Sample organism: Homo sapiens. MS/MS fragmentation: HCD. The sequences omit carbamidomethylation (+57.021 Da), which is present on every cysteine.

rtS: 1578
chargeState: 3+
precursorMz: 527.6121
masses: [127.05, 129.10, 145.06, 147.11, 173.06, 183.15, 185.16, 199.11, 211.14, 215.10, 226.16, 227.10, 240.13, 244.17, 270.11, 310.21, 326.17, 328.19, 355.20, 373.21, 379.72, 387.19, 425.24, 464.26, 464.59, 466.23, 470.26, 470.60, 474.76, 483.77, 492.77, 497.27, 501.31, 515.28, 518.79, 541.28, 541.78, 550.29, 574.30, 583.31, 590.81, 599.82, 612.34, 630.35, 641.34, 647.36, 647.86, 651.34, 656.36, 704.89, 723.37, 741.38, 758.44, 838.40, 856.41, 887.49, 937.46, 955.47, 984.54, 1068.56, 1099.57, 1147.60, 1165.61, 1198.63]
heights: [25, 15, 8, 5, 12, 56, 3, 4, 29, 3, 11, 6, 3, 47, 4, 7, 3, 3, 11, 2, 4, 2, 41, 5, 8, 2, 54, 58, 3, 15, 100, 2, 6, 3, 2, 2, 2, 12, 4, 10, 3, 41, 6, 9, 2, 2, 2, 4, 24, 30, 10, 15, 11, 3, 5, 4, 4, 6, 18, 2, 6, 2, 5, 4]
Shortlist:
* GDPIVDPEKEKEPK: very high
Mods: none | Formula: C69H113N17O25 | Calculated monoisotopic mass: 1579.8094 Da | Intensity explained: 87% | Backbone bonds with an ion: 12 of 13 | From protein: SWI/SNF complex subunit SMARCC2 (SMARCC2, Q8TAQ2) | Precursor neutral mass: 1579.814 Da | Order not fixed by the main ion series: G1-D2
Peak assignments:
mz,ion
129.10,y1-H2O
145.06,a2
147.11,y1
173.06,b2
183.15,PI-CO internal
199.11,PE-CO internal
211.14,PI internal
215.10,VD internal
226.16,y2-H2O
227.10,PE internal
244.17,y2
270.11,b3
310.21,PIV internal
326.17,DPI internal
328.19,IVD internal
355.20,y3-H2O
373.21,y3
379.72,y6^2+
387.19,EKE internal
425.24,DPIV internal
470.26,y12^3+
470.60,y12^3+ isotope
483.77,y8-H2O^2+
492.77,y8^2+
501.31,y4
515.28,EKEK internal
541.28,y9-H2O^2+
541.78,y9-H2O^2+ isotope
550.29,y9^2+
590.81,y10-H2O^2+
599.82,y10^2+
612.34,y5-H2O
630.35,y5
647.36,y11-H2O^2+
647.86,y11-H2O^2+ isotope
651.34,PIVDPE internal
656.36,y11^2+
704.89,y12^2+
741.38,PEKEKE internal
758.44,y6
887.49,y7
984.54,y8
1099.57,y9
1198.63,y10